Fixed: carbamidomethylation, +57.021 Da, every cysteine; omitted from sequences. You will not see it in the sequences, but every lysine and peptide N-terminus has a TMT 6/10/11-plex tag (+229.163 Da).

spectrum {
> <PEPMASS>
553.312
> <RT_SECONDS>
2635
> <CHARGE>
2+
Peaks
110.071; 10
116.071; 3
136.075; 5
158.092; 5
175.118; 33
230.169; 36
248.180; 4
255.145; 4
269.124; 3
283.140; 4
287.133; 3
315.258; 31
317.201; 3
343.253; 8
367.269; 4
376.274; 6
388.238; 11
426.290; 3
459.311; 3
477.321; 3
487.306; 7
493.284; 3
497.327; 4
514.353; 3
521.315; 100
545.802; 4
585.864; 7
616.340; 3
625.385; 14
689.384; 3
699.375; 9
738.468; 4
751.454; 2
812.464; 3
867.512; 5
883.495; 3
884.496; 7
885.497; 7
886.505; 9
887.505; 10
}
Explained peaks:
521.315: p-64^2
230.169: intact tag
175.118: y1
315.258: a1
625.385: b4-64
699.375: y6-64
343.253: b1
867.512: b6-64
158.092: y1-17
738.468: b5-64
497.327: b3-64
426.290: b2-64
689.384: b4
287.133: y2-17
616.340: y5
Leading candidate: IM[+15.9949]AQIER
Confidence: 0.99
PTMs: oxidation on M2
Matched intensity: 67%
Order not shown by the fragments: A3-Q4, I5-E6

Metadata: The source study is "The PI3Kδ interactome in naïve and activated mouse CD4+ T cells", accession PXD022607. The sample under study is from Mus musculus. The digest was prepared with trypsin. The instrument was Q Exactive Plus, and the fragmentation method was HCD.